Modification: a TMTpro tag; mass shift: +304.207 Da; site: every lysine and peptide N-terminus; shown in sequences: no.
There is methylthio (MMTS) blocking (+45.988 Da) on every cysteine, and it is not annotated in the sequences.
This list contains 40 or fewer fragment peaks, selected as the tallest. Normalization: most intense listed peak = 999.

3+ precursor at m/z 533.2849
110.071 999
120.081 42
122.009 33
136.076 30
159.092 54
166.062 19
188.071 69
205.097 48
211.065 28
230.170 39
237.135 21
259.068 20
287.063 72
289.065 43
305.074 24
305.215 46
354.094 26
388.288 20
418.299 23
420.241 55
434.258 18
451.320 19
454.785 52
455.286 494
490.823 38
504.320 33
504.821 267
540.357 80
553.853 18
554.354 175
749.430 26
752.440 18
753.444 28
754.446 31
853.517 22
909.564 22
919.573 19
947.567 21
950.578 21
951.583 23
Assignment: KGDVVHCW
Match confidence: 0.95
Mods: only the fixed ones | Formula: C59[13C]14H114N14[15N]4O17S2 | Error: -4.6 ppm | Share of listed intensity explained: 72% | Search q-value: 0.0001 | From protein: Peptidyl-prolyl cis-trans isomerase FKBP3 (FKBP3, Q00688) | Taxon: Homo sapiens | Peptide ends: one end was not made by the enzyme | Stretches of unproven order: K1-D3
Peak identities:
205.097 → y(1)
354.094 → y(2)
909.564 → b(3)
455.286 → b(3)^2
504.821 → b(4)^2
554.354 → b(5)^2
237.135 → internal VH
259.068 → internal HC-CO
287.063 → internal HC
110.071 → imm. H
159.092 → imm. W
305.215 → whole tag

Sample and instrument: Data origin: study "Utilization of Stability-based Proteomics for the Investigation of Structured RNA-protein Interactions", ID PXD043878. Organism(s): Homo sapiens. Recorded for this sample: strain: LNCaP; material: nuclear lysate. Enzymatic digestion was performed using trypsin. Fragmentation was carried out by HCD, with Orbitrap Exploris 480 as the instrument.